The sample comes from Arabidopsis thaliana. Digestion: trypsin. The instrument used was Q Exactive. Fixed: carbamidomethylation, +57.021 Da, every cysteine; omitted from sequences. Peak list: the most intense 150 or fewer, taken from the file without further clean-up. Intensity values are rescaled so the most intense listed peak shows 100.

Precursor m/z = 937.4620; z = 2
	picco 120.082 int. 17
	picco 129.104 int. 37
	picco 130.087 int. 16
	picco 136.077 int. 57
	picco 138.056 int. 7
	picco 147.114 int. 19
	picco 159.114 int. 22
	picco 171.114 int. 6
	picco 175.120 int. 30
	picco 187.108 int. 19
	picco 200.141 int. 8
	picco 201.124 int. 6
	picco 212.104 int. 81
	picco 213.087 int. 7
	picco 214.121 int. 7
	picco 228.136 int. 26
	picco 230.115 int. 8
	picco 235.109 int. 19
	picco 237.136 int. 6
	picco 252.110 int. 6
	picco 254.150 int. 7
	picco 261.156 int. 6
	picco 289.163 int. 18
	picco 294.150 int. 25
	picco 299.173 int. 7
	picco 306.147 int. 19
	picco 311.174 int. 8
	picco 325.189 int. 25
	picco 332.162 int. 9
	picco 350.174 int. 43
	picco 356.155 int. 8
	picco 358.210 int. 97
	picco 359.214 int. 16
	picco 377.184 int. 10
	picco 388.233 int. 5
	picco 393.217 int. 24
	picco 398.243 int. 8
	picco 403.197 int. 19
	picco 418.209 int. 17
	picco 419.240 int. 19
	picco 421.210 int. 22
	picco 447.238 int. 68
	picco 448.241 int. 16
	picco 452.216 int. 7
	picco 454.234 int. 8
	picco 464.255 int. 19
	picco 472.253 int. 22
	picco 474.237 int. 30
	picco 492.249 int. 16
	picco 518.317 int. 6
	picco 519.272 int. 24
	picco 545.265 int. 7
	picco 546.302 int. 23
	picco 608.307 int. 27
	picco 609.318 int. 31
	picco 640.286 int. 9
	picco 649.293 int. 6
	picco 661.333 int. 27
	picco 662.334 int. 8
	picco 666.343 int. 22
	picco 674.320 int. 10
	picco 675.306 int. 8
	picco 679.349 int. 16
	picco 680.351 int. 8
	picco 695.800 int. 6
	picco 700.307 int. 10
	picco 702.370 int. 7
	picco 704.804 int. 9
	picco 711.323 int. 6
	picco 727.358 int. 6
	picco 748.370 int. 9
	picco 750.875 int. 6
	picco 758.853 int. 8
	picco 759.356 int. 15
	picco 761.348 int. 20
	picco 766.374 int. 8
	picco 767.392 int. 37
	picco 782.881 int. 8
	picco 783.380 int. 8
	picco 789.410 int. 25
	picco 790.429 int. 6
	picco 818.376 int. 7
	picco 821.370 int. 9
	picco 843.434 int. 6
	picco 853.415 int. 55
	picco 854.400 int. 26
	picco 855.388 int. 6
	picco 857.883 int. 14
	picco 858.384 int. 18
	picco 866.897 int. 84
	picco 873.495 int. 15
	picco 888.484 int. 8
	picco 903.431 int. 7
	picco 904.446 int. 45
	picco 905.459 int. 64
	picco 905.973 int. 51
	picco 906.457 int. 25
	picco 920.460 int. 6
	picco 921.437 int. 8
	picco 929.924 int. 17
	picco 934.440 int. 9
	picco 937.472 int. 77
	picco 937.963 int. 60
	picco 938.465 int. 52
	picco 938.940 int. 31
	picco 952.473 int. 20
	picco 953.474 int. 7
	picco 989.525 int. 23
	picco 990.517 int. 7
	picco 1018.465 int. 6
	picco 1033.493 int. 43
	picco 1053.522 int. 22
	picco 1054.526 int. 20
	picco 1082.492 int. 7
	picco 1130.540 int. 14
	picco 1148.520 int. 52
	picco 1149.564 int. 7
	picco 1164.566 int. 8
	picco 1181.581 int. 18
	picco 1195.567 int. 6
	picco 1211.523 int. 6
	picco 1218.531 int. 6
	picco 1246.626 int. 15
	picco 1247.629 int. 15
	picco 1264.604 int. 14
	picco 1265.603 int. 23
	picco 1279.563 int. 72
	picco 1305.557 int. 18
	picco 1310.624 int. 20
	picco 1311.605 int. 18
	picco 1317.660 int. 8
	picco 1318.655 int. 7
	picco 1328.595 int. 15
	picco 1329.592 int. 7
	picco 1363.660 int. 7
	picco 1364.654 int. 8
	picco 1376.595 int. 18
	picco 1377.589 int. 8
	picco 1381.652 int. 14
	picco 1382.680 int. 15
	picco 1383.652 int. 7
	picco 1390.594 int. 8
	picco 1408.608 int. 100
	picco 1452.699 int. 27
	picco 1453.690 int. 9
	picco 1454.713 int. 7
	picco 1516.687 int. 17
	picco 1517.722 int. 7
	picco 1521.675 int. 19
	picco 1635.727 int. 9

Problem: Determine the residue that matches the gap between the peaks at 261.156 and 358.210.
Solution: With a residue mass of 97.053, proline (P) matches the gap of 97.054.

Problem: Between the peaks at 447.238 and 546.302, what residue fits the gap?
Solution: A difference of 99.064 is observed; it matches valine (V), residue mass 99.068.

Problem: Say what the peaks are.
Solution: y1+ +K (147.114), y3+ +GG (261.156), y4+ +P (358.210), y5+ +N (472.253), y6+ +H (609.318), y12+ (1328.595), y14++ +HV (782.881), b4+ (447.238), b5+ +V (546.302), b6+ +D (661.333), b7+ +C (821.370), b8+ +I (934.440), b11+ +M(ox)LA (1265.603), b13+ +HN (1516.687), b13++ (758.853), y1-H2O+ (129.104), y1-NH3+ (130.087), y2-NH3+ (187.108), y12-H2O+ (1310.624), y12-NH3+ (1311.605), y14-CH4SO++ (750.875), b16-H2O++ (855.388), a4+ (419.240), a8+ (906.457), prec-CH4SO++ (905.459), y4+ M+1 (359.214), b4+ M+1 (448.241), b6+ M+1 (662.334), y14++ M+1 (783.380), y12+ M+1 (1329.592)

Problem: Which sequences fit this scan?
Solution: (pyro)-QVVHVDCIM(ox)LAHNPGGK [high, 95%]
Likely co-fragmented peptide: SVYAAAEQTVSSAGSAVM(ox)K, charge 2, m/z 936.95; its peaks: y2+ (294.150), b3+ (350.174), y3+ (393.217), b4+ (421.210), y4+ (464.255), b5+ (492.249), y6+ (608.307), y7+ (679.349), y8+ (766.374), y9+ (853.415), b9+ (921.437), y11+ (1053.522), y12+ (1181.581), y15+ (1452.699)